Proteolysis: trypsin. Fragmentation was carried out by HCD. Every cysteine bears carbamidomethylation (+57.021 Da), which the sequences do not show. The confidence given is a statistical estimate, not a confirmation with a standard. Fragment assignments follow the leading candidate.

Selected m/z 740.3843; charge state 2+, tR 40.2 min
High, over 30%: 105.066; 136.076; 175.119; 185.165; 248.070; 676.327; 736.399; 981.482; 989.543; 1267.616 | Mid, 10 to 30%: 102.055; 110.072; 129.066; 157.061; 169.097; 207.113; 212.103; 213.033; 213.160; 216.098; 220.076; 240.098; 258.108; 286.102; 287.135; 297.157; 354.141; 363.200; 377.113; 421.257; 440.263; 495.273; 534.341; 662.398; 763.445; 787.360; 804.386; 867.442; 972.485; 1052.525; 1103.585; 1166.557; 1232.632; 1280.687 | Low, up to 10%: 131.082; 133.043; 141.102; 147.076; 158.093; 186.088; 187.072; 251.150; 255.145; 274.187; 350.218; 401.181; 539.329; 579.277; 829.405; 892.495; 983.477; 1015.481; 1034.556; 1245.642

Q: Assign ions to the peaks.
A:
- y1, 175.119
- y3, 363.200
- y6, 736.399
- y7, 867.442
- y8, 981.482
- y9, 1052.525
- y10, 1166.557
- y11, 1267.616
- b2, 213.160
- y1-NH3, 158.093
- a2, 185.165
- int(TNA), 287.135
- int(TNAN), 401.181
- Y immonium, 136.076

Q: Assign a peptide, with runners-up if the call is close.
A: VITNANMPYISTR (0.99)
Looks chimeric with: SCENPETQLFVR, charge 2, m/z 740.36; its peaks: b2 248.070, y2 274.187, b3 377.113, y3 421.257, y4 534.341, y5 662.398, y6 763.445, y7 892.495, y8 989.543, y9 1103.585, y10 1232.632